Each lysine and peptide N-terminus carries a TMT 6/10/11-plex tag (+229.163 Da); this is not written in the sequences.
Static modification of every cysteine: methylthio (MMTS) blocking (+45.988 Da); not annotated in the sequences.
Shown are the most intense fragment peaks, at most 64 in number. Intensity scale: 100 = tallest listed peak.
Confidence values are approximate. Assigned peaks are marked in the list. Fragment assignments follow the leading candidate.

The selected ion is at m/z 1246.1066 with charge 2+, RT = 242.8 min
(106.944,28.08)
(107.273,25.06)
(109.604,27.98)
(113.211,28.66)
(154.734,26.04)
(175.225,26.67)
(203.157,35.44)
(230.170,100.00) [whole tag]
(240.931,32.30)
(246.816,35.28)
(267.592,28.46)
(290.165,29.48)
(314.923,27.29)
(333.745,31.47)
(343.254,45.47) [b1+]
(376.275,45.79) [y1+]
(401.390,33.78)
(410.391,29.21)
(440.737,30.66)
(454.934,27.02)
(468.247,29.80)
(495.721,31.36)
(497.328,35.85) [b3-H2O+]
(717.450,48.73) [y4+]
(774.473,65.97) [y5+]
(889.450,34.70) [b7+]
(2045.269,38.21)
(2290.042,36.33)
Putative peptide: LATGSDDNCAAFFEGPPFK (90%)
Modifications: only the fixed ones
Monoisotopic mass: 2490.1965 Da
Error: +0.9 ppm
Matched intensity: 37%
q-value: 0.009
Protein: WD repeat-containing protein 1 (WDR1, G1SHS7)

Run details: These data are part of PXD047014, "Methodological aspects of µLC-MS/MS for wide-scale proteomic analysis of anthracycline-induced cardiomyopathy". Taxon: Oryctolagus cuniculus. Conditions of this sample: strain: New Zealand White; material: left ventricular myocardium; tmt channels: daunorubicin-treated and saline control, 3 animals each. Proteolysis was carried out with trypsin. Mass spectrometer Q Exactive, fragmentation HCD.